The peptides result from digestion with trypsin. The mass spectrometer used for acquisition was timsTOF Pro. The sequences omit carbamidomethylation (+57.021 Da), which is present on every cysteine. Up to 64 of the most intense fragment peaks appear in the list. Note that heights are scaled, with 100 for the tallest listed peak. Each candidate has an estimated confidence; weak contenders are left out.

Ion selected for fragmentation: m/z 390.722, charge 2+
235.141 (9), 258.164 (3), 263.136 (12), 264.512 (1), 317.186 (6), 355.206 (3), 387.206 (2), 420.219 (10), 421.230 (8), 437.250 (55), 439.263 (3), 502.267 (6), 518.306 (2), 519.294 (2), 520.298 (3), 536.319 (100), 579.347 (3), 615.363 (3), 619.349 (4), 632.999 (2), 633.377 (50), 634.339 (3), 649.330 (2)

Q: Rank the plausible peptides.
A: FKGSVSR [good, 90%]

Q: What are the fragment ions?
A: b2-H2O at 258.164 | y6++ at 317.186 | b4 at 420.219 | b5-NH3 at 502.267 | b5 at 519.294 | y6-H2O at 615.363 | y6 at 633.377

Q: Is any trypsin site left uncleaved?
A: 1; cleavage was missed after K2.

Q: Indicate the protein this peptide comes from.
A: Leucine Rich Repeat (SAMN05444388_10131, A0A1M5FPR9), residues 195 to 201 (not unique: other genes encoding it, 1).

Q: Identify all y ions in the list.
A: y6.